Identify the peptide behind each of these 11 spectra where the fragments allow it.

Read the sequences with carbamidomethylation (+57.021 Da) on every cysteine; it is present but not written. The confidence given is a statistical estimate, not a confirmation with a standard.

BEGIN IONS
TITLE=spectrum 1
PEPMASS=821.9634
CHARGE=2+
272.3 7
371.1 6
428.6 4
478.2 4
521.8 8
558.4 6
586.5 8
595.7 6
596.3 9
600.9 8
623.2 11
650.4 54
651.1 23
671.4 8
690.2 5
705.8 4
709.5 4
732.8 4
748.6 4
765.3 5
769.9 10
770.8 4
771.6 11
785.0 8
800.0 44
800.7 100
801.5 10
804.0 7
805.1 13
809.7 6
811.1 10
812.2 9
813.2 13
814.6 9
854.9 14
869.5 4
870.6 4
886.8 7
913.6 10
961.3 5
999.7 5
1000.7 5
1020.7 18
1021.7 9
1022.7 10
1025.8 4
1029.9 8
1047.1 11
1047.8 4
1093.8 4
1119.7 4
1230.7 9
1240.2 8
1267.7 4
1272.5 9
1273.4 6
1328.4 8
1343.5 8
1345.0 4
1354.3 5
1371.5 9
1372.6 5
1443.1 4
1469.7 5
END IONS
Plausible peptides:
#1 TLEGAEIVVIPAGVPR + a sodium ion in place of a proton (+21.982 Da) (site open) 0.90
Assignments: y2 (272.3), y3 (371.1), y6 (596.3), y7 (709.5), y10 (1020.7), y11 2+ (586.5), y13 2+ (650.4), y15 2+ (771.6), b6 (623.2), b13 (1272.5), b14 (1371.5), precursor-H2O 2+ (813.2), y10 isotope (1021.7), b13 isotope (1273.4), b14 isotope (1372.6)

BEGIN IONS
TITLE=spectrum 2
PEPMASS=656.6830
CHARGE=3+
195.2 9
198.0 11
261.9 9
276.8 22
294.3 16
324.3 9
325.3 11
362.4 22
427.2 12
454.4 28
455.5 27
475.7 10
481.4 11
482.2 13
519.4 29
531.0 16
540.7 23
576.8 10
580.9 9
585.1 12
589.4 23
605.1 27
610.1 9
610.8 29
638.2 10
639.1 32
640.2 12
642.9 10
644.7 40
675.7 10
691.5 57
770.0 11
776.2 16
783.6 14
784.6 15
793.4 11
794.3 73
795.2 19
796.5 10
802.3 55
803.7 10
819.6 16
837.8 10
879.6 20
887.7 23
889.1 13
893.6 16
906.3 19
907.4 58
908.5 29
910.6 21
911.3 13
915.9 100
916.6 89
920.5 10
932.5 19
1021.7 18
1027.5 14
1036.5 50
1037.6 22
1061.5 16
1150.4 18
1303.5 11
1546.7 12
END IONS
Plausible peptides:
#1 HGVQ[Deamidated]ELEIELQSQ[Deamidated]LSKK 0.90
Modified residues: deamidation on Q4 and deamidation on Q13
Theoretical neutral mass: 1967.0211 Da
Share of listed intensity explained: 41%
Order taken from the database: Q4-E5, L6-E7, S12-K17
Assignments: y6 (691.5), y7 (819.6), y8 (932.5), y9 (1061.5), y15 2+ (887.7), y16 2+ (915.9), b2 (195.2), b3 (294.3), b5 2+ (276.8), b7 (794.3), b8 (907.4), b8 2+ (454.4), b9 (1036.5), b11 2+ (639.1), b7 isotope (795.2), b8 isotope (908.5), b9 isotope (1037.6)

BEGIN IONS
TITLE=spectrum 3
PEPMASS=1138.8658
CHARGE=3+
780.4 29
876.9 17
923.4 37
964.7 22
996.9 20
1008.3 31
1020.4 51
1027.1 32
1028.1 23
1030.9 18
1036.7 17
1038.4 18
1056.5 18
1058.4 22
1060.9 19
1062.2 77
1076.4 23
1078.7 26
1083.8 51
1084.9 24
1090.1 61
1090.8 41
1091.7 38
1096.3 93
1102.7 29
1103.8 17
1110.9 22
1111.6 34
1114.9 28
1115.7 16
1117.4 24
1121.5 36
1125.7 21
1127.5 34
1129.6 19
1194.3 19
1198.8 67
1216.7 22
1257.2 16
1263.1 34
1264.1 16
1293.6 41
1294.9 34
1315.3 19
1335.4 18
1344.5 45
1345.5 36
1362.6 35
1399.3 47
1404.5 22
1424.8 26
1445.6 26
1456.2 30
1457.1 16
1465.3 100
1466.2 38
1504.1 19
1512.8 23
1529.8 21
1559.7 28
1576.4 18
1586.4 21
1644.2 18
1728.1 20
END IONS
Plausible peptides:
#1 KDIENQYETQITQIEHEVSSSGQEVQSSAK with a sodium ion in place of a proton (+21.982 Da) (unlocalised) 0.40
Assignments: y13 (1293.6), y15 (1559.7), y15 2+ (780.4), y19 2+ (1027.1), y20 2+ (1083.8), y26 2+ (1465.3), y27 2+ (1529.8), y28 2+ (1586.4), y29 2+ (1644.2), y29 3+ (1096.3), b9 (1121.5), b11 (1362.6), b16 2+ (996.9), b18 2+ (1110.9), b12-H2O (1445.6), y10 or b8 (1020.4), y24 2+ or b11-H2O (1344.5)

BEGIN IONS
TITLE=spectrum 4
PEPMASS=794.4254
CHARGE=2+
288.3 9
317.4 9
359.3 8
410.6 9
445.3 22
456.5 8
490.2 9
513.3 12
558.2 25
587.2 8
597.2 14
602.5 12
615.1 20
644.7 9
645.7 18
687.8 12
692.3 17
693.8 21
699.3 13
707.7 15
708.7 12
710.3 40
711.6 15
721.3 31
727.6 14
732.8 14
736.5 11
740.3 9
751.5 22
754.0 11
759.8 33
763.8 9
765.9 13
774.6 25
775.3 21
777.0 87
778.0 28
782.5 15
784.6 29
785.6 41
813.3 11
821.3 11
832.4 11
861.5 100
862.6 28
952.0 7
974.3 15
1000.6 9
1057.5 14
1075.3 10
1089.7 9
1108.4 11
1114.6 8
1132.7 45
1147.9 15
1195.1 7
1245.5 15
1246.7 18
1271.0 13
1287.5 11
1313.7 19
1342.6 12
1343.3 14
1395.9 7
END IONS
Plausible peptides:
#1 VNQ[Deamidated]IGTISESIQAAR 0.65
#2 VN[Deamidated]QIGTISESIQAAR 0.30
Assignments, assuming the first: y3 (317.4), y4 (445.3), y5 (558.2), y7 (774.6), y8 (861.5), y11 (1132.7), y12 (1245.5), b4 (456.5), b5 (513.3), b7 (727.6), b13 (1342.6), y10-H2O (1057.5), y11-H2O (1114.6), b14-H2O (1395.9), precursor-H2O 2+ (785.6), y8 isotope (862.6)

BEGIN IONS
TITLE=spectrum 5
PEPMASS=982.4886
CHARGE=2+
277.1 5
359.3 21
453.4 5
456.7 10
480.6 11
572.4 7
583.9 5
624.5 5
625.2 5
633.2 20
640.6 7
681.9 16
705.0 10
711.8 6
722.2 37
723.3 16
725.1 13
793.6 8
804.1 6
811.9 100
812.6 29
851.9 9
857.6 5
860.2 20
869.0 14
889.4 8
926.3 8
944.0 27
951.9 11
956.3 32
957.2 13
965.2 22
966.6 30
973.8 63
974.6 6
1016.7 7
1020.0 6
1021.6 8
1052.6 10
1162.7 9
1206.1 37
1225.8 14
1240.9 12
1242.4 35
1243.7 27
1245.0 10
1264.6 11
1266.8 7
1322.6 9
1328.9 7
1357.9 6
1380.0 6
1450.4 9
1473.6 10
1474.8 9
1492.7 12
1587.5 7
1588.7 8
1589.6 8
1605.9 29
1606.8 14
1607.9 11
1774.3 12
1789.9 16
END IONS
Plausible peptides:
#1 LNDLEDALQQAKEDLAR + a sodium ion in place of a proton (+21.982 Da) (site open) 0.90
Assignments: y3 (359.3), y11 (1242.4), y12 (1357.9), y14 2+ (811.9), y15 2+ (869.0), y16 2+ (926.3), b6 (722.2), b10 (1162.7), b14 (1605.9), b16 (1789.9), b8-NH3 (889.4), b9-H2O (1016.7), b14-NH3 (1588.7), b15 2+ or y15-H2O 2+ (860.2), precursor-H2O 2+ (973.8), b6 isotope (723.3), b14-NH3 isotope (1589.6), b14 isotope (1606.8)

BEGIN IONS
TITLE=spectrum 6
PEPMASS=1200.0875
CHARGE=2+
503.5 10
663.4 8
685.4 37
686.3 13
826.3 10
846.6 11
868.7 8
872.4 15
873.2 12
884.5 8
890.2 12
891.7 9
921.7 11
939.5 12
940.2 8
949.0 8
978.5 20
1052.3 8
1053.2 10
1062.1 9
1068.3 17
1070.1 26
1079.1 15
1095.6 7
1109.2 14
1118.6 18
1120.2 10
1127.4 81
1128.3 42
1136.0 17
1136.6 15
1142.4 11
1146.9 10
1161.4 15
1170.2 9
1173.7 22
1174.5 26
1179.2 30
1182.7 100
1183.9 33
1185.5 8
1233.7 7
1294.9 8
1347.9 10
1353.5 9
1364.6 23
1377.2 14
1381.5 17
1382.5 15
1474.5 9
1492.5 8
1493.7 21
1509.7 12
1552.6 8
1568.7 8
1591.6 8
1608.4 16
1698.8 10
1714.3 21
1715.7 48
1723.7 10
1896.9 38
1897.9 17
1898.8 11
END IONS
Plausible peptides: no reliable match

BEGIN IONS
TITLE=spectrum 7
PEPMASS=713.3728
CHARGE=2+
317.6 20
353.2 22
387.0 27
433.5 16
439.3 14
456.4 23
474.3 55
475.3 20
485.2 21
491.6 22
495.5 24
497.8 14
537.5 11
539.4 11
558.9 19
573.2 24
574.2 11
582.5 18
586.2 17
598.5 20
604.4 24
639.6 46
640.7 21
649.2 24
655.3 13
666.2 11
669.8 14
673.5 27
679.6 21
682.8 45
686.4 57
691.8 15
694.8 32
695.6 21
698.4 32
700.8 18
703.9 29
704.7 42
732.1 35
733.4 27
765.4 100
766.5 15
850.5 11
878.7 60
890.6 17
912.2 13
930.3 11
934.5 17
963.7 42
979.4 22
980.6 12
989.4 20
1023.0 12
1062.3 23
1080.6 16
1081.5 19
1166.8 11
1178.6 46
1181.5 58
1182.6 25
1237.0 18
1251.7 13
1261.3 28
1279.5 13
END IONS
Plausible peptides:
#1 FPTTTIGSFPQ[Deamidated]TK 0.98
Modified residues: deamidation on Q11
Theoretical neutral mass: 1424.7187 Da
Share of listed intensity explained: 33%
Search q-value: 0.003
Order taken from the database: F1-P2, G7-F9, P10-Q11, T12-K13
Assignments: y4 (474.3), y7 (765.4), y8 (878.7), y9 (979.4), y10 (1080.6), y11 (1181.5), b11 (1178.6), y4-H2O (456.4), y5-NH3 (604.4), b9-H2O (934.5), precursor-H2O 2+ (704.7), y4 isotope (475.3), y7 isotope (766.5), y11 isotope (1182.6)

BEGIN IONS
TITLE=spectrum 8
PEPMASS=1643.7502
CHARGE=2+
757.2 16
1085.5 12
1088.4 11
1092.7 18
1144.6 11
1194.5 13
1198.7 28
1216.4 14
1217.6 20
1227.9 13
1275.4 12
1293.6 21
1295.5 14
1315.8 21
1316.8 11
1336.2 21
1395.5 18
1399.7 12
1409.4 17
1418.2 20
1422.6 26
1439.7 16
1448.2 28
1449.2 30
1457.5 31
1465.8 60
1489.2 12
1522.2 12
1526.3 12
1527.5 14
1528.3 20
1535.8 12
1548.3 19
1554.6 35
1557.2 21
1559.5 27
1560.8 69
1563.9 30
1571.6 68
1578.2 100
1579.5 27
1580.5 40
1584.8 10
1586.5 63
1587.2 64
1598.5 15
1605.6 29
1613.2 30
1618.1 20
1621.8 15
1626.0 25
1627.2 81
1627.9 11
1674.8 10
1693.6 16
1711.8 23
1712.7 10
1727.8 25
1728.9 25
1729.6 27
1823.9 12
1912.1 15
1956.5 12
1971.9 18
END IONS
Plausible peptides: unknown

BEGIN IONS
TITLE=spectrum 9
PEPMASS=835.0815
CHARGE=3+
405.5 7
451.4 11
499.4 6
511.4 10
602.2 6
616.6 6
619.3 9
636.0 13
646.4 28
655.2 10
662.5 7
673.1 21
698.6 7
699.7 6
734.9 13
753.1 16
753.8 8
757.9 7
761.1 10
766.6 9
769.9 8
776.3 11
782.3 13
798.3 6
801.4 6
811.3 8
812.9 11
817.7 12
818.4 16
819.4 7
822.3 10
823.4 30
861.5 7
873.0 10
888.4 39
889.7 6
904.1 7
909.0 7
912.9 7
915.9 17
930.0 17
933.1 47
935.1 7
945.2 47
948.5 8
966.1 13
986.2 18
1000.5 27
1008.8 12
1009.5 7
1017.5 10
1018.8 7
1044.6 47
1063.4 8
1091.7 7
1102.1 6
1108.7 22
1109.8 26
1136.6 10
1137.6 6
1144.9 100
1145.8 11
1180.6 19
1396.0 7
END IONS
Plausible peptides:
#1 SKAEAESLYQ[Deamidated]SKYEELQ[Deamidated]ITAGR 0.90
Modified residues: deamidation on Q10 and deamidation on Q17
Theoretical neutral mass: 2502.2126 Da
Share of listed intensity explained: 33%
Order taken from the database: S1-K2, A3-E4, E6-Q10, Q17-A20, G21-R22
Assignments: y6 (646.4), y8 (888.4), y9 (1017.5), y10 (1180.6), y11 2+ (655.2), y12 2+ (698.6), y17 3+ (673.1), y18 2+ (1044.6), y20 2+ (1144.9), b12 2+ (662.5), b15 2+ (873.0), b20 2+ (1136.6), y5-H2O (499.4)

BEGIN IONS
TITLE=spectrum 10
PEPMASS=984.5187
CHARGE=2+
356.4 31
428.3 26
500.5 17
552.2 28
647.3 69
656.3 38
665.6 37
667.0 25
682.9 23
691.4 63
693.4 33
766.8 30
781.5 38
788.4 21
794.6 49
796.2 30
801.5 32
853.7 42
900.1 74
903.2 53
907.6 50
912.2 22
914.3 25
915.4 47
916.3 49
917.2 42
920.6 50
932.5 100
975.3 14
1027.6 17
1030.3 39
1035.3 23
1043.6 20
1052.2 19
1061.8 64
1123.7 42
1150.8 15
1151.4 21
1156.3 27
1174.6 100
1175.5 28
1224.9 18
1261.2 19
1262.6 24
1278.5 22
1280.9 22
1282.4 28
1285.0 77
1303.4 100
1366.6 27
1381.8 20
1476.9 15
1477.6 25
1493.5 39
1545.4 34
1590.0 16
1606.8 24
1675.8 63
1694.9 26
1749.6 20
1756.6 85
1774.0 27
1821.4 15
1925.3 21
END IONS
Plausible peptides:
#1 HGVQ[Deamidated]ELEIELQSQ[Deamidated]LSKK 0.70
#2 HGVQ[Deamidated]ELEIELQ[Deamidated]SQLSKK 0.25
Assignments, assuming the first: y6 (691.4), y8 (932.5), y9 (1061.8), y10 (1174.6), y11 (1303.4), y15 (1774.0), y16 2+ (916.3), b5 (552.2), b7 (794.6), b8 (907.6), b12 2+ (682.9), b13 (1493.5), b14 (1606.8), y9-H2O (1043.6), b6-H2O (647.3), b15-H2O (1675.8), precursor-H2O 2+ (975.3), y10 isotope (1175.5)

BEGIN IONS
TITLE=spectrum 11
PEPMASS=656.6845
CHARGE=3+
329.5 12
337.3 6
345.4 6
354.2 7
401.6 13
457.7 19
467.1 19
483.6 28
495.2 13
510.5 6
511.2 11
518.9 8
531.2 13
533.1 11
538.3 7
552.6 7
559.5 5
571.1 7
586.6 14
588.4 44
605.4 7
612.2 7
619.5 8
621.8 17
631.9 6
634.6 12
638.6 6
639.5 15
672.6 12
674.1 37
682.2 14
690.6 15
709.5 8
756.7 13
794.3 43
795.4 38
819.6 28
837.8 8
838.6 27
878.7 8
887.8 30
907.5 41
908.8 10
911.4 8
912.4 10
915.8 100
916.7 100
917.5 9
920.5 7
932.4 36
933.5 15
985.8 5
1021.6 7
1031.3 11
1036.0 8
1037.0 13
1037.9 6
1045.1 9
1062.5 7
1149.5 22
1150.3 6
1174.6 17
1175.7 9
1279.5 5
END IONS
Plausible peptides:
#1 HGVQ[Deamidated]ELEIELQ[Deamidated]SQLSKK 0.70
Assignments: y6 (690.6), y7 (819.6), y8 (932.4), y9 2+ (531.2), y10 (1174.6), y14 2+ (837.8), y15 2+ (887.8), y16 2+ (915.8), b7 (794.3), b8 (907.5), b9 2+ (518.9), b10 (1149.5), b16 2+ (911.4), y15-H2O 2+ (878.7), y8 2+ or y12-H2O 3+ (467.1), y8 isotope (933.5), y10 isotope (1175.7)

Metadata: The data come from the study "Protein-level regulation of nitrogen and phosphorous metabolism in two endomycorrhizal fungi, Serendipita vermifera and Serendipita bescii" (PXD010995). In terms of species, the sample is from Serendipita vermifera MAFF 305830. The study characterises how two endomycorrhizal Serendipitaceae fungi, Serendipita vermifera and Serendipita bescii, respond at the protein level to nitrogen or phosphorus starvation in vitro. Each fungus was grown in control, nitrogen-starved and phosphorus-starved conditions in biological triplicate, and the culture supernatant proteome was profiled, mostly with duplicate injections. The enzyme used for digestion was trypsin. Fragments were measured at unit resolution, so match them within 0.5 m/z.